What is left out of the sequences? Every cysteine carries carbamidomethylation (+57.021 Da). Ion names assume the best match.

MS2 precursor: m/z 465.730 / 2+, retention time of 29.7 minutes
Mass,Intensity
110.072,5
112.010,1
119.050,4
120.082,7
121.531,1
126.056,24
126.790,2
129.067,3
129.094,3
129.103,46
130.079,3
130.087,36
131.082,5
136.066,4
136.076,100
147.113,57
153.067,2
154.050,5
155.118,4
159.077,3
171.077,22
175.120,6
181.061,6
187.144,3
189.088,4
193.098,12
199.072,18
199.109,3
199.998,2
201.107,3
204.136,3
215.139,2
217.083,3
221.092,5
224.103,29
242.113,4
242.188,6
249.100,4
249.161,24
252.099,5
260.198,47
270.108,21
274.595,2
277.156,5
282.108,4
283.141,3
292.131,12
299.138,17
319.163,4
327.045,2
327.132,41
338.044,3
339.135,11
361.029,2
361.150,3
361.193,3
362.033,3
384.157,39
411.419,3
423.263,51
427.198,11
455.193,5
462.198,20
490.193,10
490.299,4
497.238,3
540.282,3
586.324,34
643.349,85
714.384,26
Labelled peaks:
* 136.076 = immonium Y
* 643.349 = y5
* 147.113 = y1
* 423.263 = y3
* 260.198 = y2
* 129.103 = y1-H2O
* 327.132 = b4-H2O
* 384.157 = GYY internal
* 130.087 = y1-NH3
* 586.324 = y4
* 714.384 = y6
* 249.161 = YL-CO internal
* 270.108 = b3-H2O
* 199.072 = b2-H2O
* 193.098 = GY-CO internal
* 292.131 = AGY internal
* 490.193 = b5-H2O
* 242.188 = y2-H2O
* 277.156 = YL internal
* 455.193 = AGYY internal
* 131.082 = SA-CO internal
* 221.092 = GY internal
* 189.088 = a2
* 129.067 = AG internal
* 159.077 = SA internal
* 497.238 = GYYL internal
* 217.083 = b2
Best match: ESAGYYLK
Reliability: high
Lower-ranked matches: -
Cleavages seen: 6 of 7 | Species: Homo sapiens

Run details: The analysed material came from Homo sapiens. The experiment used HCD for fragmentation.